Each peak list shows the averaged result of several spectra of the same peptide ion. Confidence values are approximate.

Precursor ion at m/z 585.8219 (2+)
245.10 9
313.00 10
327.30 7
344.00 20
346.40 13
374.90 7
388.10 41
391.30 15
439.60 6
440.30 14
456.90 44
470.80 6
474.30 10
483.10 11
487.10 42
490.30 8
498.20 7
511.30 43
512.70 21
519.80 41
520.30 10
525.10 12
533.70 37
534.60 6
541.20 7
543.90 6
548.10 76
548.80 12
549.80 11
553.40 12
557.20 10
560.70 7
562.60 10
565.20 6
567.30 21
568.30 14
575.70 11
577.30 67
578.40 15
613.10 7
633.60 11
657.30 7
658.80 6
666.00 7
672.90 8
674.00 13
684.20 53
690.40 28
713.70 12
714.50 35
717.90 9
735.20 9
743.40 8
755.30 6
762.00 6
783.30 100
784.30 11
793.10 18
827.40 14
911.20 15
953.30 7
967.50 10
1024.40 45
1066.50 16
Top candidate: DEVLQVVGAIAG
Confidence: 0.99
Modifications: none; Formula: C51H87N13O18; Theoretical neutral mass: 1169.6292 Da; Stretches of unproven order: D1-V3, Q5-V6, G8-A9, A11-G12
Annotated peaks: {"313.00": "y4-H2O", "344.00": "b3", "388.10": "y5", "456.90": "b4", "487.10": "y6", "557.20": "a5", "684.20": "b6", "755.30": "a7", "783.30": "b7", "784.30": "b7 isotope", "827.40": "y9", "911.20": "b9", "1024.40": "b10"}

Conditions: The biological material was derived from Escherichia coli. Fragmentation was done with CID. MS2 resolution: low (0.5 m/z tolerance).